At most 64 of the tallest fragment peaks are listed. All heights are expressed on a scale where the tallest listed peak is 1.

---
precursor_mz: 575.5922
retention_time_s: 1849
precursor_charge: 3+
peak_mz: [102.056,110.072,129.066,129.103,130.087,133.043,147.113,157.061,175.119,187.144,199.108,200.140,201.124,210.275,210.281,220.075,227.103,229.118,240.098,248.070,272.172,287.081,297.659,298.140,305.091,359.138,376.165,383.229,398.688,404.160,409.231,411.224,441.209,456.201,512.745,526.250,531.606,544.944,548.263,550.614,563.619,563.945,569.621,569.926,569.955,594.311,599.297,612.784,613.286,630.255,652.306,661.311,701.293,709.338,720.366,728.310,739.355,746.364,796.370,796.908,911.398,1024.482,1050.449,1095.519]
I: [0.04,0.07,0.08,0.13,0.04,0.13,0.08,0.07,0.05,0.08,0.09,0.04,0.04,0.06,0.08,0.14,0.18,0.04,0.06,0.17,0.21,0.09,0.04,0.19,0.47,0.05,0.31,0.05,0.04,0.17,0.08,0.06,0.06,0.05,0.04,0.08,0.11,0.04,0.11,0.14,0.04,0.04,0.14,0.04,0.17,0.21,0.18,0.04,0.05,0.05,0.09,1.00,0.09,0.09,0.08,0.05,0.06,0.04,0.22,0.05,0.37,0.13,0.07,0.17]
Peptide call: C[Carbamidomethyl]SGVPEALDSDGQHPR
Match confidence: almost certain
Molecular formula: C69H109N23O27S
Precursor error: -2.1 ppm
Species: Homo sapiens
Neutral mass: 1723.755 Da
Stretches of unproven order: C1-S2, G12-Q13
Labelled peaks:
175.119  y1
272.172  y2
409.231  y3
594.311  y5
297.659  y5^2
709.338  y6
796.370  y7
398.688  y7^2
911.398  y8
456.201  y8^2
1024.482  y9
512.745  y9^2
1095.519  y10
548.263  y10^2
612.784  y11^2
661.311  y12^2
739.355  y14^2
248.070  b2
305.091  b3
404.160  b4
630.255  b6
701.293  b7
652.306  y12-H2O^2
287.081  b3-H2O
133.043  a1
220.075  a2
376.165  a4
199.108  internal-PE-CO
201.124  internal-LD-CO
227.103  internal-PE
229.118  internal-LD
298.140  internal-PEA
411.224  internal-PEAL
526.250  internal-PEALD
613.286  internal-PEALDS
102.056  imm. E
110.072  imm. H

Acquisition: The origin of the sample is Homo sapiens. Recorded for this sample: strain: U2OS; material: cells; method: Q Exactive HF; fraction: F1. The peptides result from digestion with trypsin. The fragments were produced by HCD.